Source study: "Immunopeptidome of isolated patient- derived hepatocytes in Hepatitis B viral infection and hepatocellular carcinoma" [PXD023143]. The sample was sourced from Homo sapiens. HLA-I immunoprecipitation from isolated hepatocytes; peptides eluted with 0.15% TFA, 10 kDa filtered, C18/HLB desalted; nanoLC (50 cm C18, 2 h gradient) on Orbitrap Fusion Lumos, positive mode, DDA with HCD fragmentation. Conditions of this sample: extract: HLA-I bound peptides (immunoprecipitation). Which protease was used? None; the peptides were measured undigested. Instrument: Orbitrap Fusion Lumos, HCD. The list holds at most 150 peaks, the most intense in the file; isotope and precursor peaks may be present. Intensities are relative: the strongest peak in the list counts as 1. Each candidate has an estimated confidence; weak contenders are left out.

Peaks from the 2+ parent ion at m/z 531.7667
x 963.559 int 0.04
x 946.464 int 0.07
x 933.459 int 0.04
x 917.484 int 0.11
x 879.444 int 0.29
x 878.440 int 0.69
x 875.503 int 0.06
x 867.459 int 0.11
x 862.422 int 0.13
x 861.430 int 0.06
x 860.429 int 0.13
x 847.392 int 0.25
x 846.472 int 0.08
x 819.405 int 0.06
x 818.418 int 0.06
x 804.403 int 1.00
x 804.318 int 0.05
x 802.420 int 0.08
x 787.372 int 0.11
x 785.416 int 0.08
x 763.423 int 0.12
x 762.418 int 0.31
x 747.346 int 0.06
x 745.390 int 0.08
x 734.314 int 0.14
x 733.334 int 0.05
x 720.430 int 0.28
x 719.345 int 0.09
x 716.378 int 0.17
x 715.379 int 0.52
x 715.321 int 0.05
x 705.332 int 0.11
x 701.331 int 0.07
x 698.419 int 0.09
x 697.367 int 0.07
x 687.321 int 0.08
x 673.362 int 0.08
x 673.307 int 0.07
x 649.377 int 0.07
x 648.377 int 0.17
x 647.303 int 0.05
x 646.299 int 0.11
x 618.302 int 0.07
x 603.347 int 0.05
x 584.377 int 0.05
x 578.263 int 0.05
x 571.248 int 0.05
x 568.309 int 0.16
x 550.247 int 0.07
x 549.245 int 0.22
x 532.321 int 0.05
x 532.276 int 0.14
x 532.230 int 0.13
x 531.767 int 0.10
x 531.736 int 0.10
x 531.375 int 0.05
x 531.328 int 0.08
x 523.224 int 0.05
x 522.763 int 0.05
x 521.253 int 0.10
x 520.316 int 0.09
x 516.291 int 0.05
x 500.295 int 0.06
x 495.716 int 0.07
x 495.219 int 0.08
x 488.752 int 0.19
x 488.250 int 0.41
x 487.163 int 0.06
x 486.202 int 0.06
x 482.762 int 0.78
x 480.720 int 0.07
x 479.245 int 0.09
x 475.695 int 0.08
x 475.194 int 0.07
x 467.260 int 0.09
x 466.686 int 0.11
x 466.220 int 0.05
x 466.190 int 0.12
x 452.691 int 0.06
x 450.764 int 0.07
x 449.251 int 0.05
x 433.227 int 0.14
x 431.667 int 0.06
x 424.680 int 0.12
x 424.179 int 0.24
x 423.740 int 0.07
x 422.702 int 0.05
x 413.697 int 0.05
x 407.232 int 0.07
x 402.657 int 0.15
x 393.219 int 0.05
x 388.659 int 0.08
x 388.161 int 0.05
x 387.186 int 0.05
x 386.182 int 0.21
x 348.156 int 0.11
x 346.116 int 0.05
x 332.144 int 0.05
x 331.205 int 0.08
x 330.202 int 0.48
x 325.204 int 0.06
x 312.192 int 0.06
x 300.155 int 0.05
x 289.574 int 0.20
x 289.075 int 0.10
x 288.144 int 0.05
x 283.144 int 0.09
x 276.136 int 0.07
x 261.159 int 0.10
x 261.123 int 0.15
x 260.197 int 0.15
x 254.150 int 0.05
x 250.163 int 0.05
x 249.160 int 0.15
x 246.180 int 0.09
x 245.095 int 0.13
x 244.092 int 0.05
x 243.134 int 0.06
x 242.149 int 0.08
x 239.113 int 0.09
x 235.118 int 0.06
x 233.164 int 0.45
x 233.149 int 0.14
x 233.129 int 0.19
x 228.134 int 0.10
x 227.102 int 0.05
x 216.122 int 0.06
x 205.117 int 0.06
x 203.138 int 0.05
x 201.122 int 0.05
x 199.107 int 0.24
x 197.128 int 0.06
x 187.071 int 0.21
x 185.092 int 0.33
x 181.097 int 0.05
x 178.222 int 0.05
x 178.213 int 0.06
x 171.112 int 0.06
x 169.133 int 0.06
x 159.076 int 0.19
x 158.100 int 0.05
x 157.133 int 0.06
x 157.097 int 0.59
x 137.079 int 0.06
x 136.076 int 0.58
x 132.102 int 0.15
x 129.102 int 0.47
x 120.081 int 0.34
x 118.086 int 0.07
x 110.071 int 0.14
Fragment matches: 878.440 -> y7, 157.097 -> a2, 136.076 -> immonium Y, 715.379 -> y6, 330.202 -> y3, 488.250 -> y8²⁺, 120.081 -> immonium F, 185.092 -> b2, 879.444 -> y7 13C, 549.245 -> YFTH internal, 386.182 -> FTH internal, 488.752 -> y8²⁺ 13C, 716.378 -> y6 13C, 568.309 -> y5, 132.102 -> y1, 110.071 -> immonium H, 233.149 -> y2, 860.429 -> y7-H2O, 646.299 -> PYFTH internal, 705.332 -> a6, 348.156 -> b3, 531.767 -> p²⁺, 467.260 -> y4, 479.245 -> y8-H2O²⁺, 495.219 -> b4, 331.205 -> y3 13C, 550.247 -> YFTH internal 13C, 697.367 -> y6-H2O, 861.430 -> y7-H2O 13C, 137.079 -> immonium Y 13C, 312.192 -> y3-H2O, 158.100 -> a2 13C, 733.334 -> b6, 522.763 -> p-H2O²⁺, 449.251 -> y4-H2O, 466.220 -> b8²⁺, 715.321 -> b6-H2O, 387.186 -> FTH internal 13C, 647.303 -> PYFTH internal 13C, 578.263 -> b5-H2O
Top hit: SPYFTHPTI
Match confidence: near certain
PTMs: none | Precursor mass error: +0.6 ppm | Explained intensity: 37% | Cleavages seen: 8 of 8 | Protein match: Nuclear factor 1 X-type (NFIX, Q14938) | Location: 381-389 | Residues the ladder does not order: none